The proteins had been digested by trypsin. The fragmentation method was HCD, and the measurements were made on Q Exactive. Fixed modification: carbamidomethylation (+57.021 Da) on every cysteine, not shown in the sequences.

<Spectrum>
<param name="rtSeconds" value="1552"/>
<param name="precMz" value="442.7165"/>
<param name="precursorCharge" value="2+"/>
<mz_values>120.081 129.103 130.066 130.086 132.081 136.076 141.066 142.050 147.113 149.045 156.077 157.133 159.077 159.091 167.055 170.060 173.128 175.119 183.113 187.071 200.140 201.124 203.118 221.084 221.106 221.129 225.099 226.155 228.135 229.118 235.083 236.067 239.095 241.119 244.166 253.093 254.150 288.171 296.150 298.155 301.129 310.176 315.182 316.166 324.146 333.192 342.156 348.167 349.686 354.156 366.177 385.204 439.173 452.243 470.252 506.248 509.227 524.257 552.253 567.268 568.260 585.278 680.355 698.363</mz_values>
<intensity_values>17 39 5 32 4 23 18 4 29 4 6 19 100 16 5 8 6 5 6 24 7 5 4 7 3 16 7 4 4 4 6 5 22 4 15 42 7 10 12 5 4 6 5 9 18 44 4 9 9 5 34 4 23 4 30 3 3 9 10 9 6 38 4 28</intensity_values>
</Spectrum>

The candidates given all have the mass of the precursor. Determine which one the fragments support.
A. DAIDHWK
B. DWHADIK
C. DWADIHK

DAIDHWK, labeled A.

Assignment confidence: firm, 99%
Fragment matches:
m/z 147.113: y1
m/z 333.192: y2
m/z 470.252: y3
m/z 585.278: y4
m/z 698.363: y5
m/z 349.686: y5^2
m/z 385.204: y6^2
m/z 187.071: b2
m/z 129.103: y1-18
m/z 130.086: y1-17
m/z 315.182: y2-18
m/z 316.166: y2-17
m/z 452.243: y3-18
m/z 567.268: y4-18
m/z 680.355: y5-18
m/z 159.077: a2
m/z 201.124: internal ID-28
m/z 225.099: internal DH-28
m/z 229.118: internal ID
m/z 253.093: internal DH
m/z 296.150: internal HW-28
m/z 324.146: internal HW
m/z 366.177: internal IDH
m/z 439.173: internal DHW
m/z 552.253: internal IDHW
m/z 159.091: imm W